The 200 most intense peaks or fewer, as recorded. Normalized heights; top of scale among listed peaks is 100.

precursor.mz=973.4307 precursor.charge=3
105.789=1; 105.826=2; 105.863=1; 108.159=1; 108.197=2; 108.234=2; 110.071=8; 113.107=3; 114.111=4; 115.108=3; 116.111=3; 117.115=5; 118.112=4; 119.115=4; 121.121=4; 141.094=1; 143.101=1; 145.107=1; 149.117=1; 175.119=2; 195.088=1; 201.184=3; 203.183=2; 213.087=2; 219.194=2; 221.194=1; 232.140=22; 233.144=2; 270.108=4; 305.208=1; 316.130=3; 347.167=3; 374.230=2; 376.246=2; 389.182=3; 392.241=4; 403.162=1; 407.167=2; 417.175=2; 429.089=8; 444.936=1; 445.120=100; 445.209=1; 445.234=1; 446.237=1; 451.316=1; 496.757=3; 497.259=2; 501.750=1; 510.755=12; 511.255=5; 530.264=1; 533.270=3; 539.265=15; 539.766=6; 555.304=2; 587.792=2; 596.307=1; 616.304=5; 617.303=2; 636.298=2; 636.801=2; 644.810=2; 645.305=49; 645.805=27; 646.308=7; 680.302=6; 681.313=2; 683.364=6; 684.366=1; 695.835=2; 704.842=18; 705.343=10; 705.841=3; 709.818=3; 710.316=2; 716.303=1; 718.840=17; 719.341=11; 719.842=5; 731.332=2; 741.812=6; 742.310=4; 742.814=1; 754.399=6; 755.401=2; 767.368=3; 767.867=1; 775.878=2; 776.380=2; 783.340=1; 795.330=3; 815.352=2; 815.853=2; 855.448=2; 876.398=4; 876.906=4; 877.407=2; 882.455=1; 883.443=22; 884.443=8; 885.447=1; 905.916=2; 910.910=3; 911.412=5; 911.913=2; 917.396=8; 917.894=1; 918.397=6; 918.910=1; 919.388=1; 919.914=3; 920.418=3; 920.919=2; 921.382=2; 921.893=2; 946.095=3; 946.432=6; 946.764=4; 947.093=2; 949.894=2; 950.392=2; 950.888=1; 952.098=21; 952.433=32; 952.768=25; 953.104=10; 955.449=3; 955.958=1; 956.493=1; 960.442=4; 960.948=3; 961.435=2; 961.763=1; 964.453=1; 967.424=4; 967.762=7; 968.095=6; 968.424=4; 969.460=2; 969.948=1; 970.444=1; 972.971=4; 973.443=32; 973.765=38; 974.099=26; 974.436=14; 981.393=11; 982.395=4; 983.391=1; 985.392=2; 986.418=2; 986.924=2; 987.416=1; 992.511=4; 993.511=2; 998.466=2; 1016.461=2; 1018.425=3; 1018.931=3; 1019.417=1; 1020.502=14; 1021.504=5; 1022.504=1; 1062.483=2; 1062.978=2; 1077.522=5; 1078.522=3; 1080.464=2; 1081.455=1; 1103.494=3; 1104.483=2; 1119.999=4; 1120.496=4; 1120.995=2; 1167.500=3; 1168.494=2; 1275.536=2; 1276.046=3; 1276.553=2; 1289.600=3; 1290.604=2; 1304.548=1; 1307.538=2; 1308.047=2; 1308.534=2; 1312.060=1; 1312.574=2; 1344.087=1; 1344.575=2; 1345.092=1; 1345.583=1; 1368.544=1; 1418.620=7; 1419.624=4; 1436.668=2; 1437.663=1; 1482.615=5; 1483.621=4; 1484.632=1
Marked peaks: 175.119 y1 +R, 232.140 y2 +G, 347.167 y3 +D, 446.237 y4 +V, 533.270 y5 +S, 680.302 y6 +M(+15.99), 795.330 y7 +D, 981.393 y9 +GE, 1080.464 y10 +V, 1167.500 y11 +S, 1482.615 y13 +PW(+31.99), 741.812 y13++, 815.352 y14++ +F, 921.382 y16++ +PD, 949.894 y17++ +G, 1018.425 y18++ +H, 392.241 b1 +(+304.21)-S, 555.304 b2 +Y, 683.364 b3 +Q, 754.399 b4 +A, 883.443 b5 +E, 1020.502 b6 +H, 510.755 b6++, 1077.522 b7 +G, 539.265 b7++, 587.792 b8++ +P, 1289.600 b9 +D, 645.305 b9++, 1436.668 b10 +F, 718.840 b10++, 767.368 b11++ +P, 876.398 b12++ +W(+31.99), 919.914 b13++ +S, 969.460 b14++ +V, 1062.483 b16++ +GE, 1119.999 b17++ +D, 1344.087 b21++, 616.304 y6-CH4SO, 731.332 y7-CH4SO, 917.396 y9-CH4SO, 1016.461 y10-CH4SO, 1103.494 y11-CH4SO, 1368.544 y12-NH3, 1418.620 y13-CH4SO, 709.818 y13-CH4SO++, 783.340 y14-CH4SO++, 917.894 y17-CH4SO++, 986.418 y18-CH4SO++, 501.750 b6-H2O++, 530.264 b7-H2O++, 636.298 b9-H2O++, 910.910 b13-H2O++, 911.412 b13-NH3++, 960.442 b14-H2O++, 855.448 a5, 992.511 a6, 952.098 p-CH4SO+++, 967.424 p-H2O+++, 973.443 p+++, 195.088 HG internal, 213.087 PD internal, 270.108 GPD internal, 316.130 PW(+31.99) internal, 403.162 PW(+31.99)S internal, 407.167 HGPD internal, 417.175 GPDF internal, 110.071 Imm-H, 305.208 tag ion, 113.107 reporter ion, 114.111 reporter ion, 115.108 reporter ion, 116.111 reporter ion, 117.115 reporter ion, 118.112 reporter ion, 119.115 reporter ion, 121.121 reporter ion, 233.144 y2 isotope, 511.255 b6++ isotope, 539.766 b7++ isotope, 617.303 y6-CH4SO isotope, 636.801 b9-H2O++ isotope, 645.805 b9++ isotope, 646.308 b9++ 2nd isotope, 681.313 y6 isotope, 684.366 b3 isotope, 710.316 y13-CH4SO++ isotope, 719.341 b10++ isotope, 719.842 b10++ 2nd isotope, 742.310 y13++ isotope, 742.814 y13++ 2nd isotope, 755.401 b4 isotope, 767.867 b11++ isotope, 815.853 y14++ isotope, 876.906 b12++ isotope, 877.407 b12++ 2nd isotope, 884.443 b5 isotope, 885.447 b5 2nd isotope, 911.913 b13-NH3++ isotope, 918.397 y9-CH4SO isotope, 919.388 y9-CH4SO 2nd isotope, 920.418 b13++ isotope, 920.919 b13++ 2nd isotope, 921.893 y16++ isotope, 950.392 y17++ isotope, 950.888 y17++ 2nd isotope, 952.433 p-CH4SO+++ isotope, 952.768 p-CH4SO+++ 2nd isotope, 953.104 p-CH4SO+++ 3rd isotope, 960.948 b14-H2O++ isotope, 961.435 b14-H2O++ 2nd isotope, 967.762 p-H2O+++ isotope, 968.095 p-H2O+++ 2nd isotope, 968.424 p-H2O+++ 3rd isotope, 969.948 b14++ isotope, 970.444 b14++ 2nd isotope, 973.765 p+++ isotope, 974.099 p+++ 2nd isotope, 974.436 p+++ 3rd isotope, 982.395 y9 isotope, 983.391 y9 2nd isotope, 986.924 y18-CH4SO++ isotope, 987.416 y18-CH4SO++ 2nd isotope, 993.511 a6 isotope, 1018.931 y18++ isotope, 1019.417 y18++ 2nd isotope, 1021.504 b6 isotope, 1022.504 b6 2nd isotope, 1062.978 b16++ isotope, 1078.522 b7 isotope, 1081.455 y10 isotope, 1104.483 y11-CH4SO isotope, 1120.496 b17++ isotope, 1120.995 b17++ 2nd isotope, 1168.494 y11 isotope, 1290.604 b9 isotope, 1344.575 b21++ isotope, 1345.092 b21++ 2nd isotope, 1345.583 b21++ 3rd isotope, 1419.624 y13-CH4SO isotope, 1437.663 b10 isotope, 1483.621 y13 isotope, 1484.632 y13 2nd isotope
Plausible peptides:
- (+304.21)-SYQAEHGPDFPW(+31.99)SVGEDM(+15.99)SVDGR (prob. 90%)
Calculated mass: 2917.2768 Da | Measured neutral mass: 2917.270 Da | Order not shown by the fragments: G15-E16

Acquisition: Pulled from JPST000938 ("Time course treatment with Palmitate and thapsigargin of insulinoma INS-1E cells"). The biological source of the sample is Rattus rattus. The sample: material: INS-1E insulinoma cells; strain: INS-1E. Cleaved with trypsin. Note that the data were acquired on LTQ Orbitrap Velos with HCD fragmentation.